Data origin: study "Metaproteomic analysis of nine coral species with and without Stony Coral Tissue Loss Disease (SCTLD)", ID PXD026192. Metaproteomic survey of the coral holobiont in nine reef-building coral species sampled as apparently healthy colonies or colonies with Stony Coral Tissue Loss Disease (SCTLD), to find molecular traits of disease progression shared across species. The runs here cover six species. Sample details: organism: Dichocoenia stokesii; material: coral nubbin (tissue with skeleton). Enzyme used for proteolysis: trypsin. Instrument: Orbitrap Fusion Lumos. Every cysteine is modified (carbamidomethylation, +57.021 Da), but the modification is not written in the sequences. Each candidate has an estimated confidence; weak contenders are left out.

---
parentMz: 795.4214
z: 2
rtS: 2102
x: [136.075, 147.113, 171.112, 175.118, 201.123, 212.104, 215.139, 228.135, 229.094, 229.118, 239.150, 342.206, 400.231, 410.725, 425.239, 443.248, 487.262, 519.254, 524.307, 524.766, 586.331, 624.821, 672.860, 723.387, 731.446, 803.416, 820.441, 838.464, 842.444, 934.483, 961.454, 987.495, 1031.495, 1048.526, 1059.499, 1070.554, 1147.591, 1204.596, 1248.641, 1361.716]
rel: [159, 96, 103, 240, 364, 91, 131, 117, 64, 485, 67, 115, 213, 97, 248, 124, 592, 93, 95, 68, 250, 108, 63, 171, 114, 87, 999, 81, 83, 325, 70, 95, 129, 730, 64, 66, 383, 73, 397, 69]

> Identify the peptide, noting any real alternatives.
DLLTVNNPHVSPQR [very strong]

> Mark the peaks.
y1 (175.118) | a2 (201.123) | internal-NP (212.104) | internal-LT (215.139) | internal-NN (229.094) | b2 (229.118) | b3 (342.206) | y3 (400.231) | y7++ (410.725) | b4-H2O (425.239) | b4 (443.248) | y4 (487.262) | b5-H2O (524.307) | y9++ (524.766) | y5 (586.331) | y11++ (624.821) | y12-NH3++ (672.860) | y6 (723.387) | y7-NH3 (803.416) | y7 (820.441) | y8 (934.483) | b9-NH3 (987.495) | y9-NH3 (1031.495) | y9 (1048.526) | y10 (1147.591) | y11 (1248.641) | y12 (1361.716)

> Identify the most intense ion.
The ion y7 gives the peak at m/z 820.441; it corresponds to the last 7 residues (PHVSPQR), charge 1+.

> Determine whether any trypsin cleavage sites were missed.
None present.

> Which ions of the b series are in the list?
b2, b3 and b4.